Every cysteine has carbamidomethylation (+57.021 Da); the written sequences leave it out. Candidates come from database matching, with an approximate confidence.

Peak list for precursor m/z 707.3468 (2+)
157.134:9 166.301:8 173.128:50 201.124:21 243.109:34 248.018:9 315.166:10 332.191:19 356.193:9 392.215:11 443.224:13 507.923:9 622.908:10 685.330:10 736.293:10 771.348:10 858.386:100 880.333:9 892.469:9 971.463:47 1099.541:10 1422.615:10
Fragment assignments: a2+ at 173.128, b2+ at 201.124, NQ internal at 243.109, b3+ at 315.166, LNQ internal at 356.193, y4+ at 392.215, b4+ at 443.224, y7+ at 771.348, y8+ at 858.386, y9+ at 971.463, y10+ at 1099.541
Peptide candidates:
1. SLNQISSYESSAK: 99%
Modifications: none | Chemical formula: C59H96N16O24 | Calculated mass: 1412.6783 Da | Mass error: +0.5 ppm | Bonds covered: 6 of 12 | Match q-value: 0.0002 | Precursor neutral mass: 1412.679 Da | Order not fixed by the main ion series: S1-L2, S7-E9, S10-K13

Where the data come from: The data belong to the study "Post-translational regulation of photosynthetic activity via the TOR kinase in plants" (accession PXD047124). Source species: Nicotiana benthamiana. Sample conditions: material: leaf; treatment: biotin labelling; extract: streptavidin enrichment of biotinylated proteins. Digestion: trypsin. The spectra come from Q Exactive, and fragmentation was by HCD.